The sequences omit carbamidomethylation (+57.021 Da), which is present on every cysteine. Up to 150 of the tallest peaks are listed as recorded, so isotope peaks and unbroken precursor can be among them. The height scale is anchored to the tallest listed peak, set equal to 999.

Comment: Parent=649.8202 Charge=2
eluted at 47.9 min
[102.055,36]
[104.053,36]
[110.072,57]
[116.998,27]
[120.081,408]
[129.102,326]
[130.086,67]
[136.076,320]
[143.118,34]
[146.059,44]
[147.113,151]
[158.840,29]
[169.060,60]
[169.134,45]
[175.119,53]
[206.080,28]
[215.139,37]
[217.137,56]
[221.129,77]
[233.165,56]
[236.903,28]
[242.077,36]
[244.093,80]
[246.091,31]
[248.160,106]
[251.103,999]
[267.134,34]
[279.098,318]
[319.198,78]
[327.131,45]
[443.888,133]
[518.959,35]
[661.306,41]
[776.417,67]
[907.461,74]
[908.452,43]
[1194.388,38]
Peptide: DYIMNETLATK
Estimated confidence: almost certain
Other contenders: none in contention
Molecular formula: C56H91N13O20S
Monoisotopic mass: 1297.6224 Da
Precursor mass error: +2.6 ppm
Cleavages seen: 6 of 10
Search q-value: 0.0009
From protein: Isoleucine--tRNA ligase (ileS, A0AAE6ITW3)
Protein positions: 1046-1056
Residues the ladder does not order: D1-Y2, N5-L8
Peak annotations: 251.103 -> a2, 129.102 -> y1-H2O, 136.076 -> immonium Y, 279.098 -> b2, 147.113 -> y1, 248.160 -> y2, 244.093 -> internal NE, 319.198 -> y3, 907.461 -> y8, 130.086 -> y1-NH3, 776.417 -> y7, 215.139 -> internal TL, 102.055 -> immonium E, 104.053 -> immonium M, 246.091 -> internal MN

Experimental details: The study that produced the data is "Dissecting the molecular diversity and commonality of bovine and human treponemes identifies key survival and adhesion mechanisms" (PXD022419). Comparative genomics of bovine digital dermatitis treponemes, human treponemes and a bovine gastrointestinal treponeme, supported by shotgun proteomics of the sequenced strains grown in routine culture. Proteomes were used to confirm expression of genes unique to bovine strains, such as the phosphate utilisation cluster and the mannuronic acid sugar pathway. The sample: material: cell pellet. enzyme=trypsin. These spectra were measured on Q Exactive.